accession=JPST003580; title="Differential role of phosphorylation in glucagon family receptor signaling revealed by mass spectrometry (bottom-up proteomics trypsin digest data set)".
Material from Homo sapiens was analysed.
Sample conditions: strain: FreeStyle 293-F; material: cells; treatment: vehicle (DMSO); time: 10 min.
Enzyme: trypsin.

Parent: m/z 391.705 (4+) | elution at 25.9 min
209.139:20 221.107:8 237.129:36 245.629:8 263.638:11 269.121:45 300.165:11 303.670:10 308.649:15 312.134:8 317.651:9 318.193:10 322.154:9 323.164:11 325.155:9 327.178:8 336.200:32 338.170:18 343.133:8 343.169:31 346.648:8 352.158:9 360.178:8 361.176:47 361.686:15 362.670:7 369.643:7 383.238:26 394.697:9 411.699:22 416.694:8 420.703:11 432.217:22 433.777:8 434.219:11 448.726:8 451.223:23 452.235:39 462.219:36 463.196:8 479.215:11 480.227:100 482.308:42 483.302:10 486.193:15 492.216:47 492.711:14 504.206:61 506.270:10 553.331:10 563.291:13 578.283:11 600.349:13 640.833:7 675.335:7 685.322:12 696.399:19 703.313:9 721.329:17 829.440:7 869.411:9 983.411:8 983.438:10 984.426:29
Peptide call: (+57.02)-ERHPGSFDVVHVK (confidence 0.50); alternatively E(+57.02)RHPGSFDVVHVK (confidence 0.10); alternatively ERH(+57.02)PGSFDVVHVK (confidence 0.10)
The doubt is over which residue is modified.
Marked peaks under the best match:
308.65	b5-H2O^2
317.65	b5^2
325.16	b2-H2O
336.20	int. VVH
343.17	b2
352.16	b6-H2O^2
361.18	b6^2
383.24	y3
452.24	a3
462.22	b3-H2O
463.20	b3-NH3
480.23	b3
482.31	y4
492.22	b8^2
504.21	int. PGSFD
696.40	y6
703.31	b6-H2O
721.33	b6
983.44	b8